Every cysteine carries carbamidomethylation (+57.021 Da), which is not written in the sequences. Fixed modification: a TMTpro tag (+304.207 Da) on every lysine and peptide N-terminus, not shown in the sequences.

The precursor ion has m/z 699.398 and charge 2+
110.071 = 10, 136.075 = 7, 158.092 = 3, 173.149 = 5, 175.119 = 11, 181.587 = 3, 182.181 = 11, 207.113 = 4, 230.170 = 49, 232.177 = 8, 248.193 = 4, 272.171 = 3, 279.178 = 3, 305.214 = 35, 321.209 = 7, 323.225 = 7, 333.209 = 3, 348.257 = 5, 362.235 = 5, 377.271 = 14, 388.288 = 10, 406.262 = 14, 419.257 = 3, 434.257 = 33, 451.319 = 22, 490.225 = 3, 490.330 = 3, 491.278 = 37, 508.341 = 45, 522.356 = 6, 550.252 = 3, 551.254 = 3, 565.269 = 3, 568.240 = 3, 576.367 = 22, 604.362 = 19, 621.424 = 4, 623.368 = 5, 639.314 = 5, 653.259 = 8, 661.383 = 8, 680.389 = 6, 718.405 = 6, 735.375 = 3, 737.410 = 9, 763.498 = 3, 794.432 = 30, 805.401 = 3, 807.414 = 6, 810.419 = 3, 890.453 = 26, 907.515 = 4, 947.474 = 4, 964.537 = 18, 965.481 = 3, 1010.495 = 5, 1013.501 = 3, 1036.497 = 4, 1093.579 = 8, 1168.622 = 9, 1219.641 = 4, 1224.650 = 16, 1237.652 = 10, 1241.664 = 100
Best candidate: EGIGGGN[+0.9840]GK, 0.99
Monoisotopic mass: 1396.7807 Da; Bond coverage: 8 of 8; From protein: ATP-dependent RNA helicase DDX42 (Ddx42, Q810A7); Residues: 799-807; Species: Mus musculus; Neutral mass: 1396.781 Da
Peaks accounted for: 508.341 -> y2; 491.278 -> b2; 305.214 -> tag ion; 434.257 -> b1; 794.432 -> y6; 890.453 -> b7; 451.319 -> y1; 576.367 -> a3; 604.362 -> b3; 964.537 -> y8; 406.262 -> a1; 737.410 -> y5; 661.383 -> b4; 680.389 -> y4; 718.405 -> b5; 623.368 -> y3; 907.515 -> y7; 947.474 -> b8; 490.330 -> y2-H2O

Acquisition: organism=Mus musculus. The sample: material: chondrocytes; extract: total protein (unenriched); fraction: 09. For digestion, trypsin was used. Spectra from Orbitrap Fusion Lumos.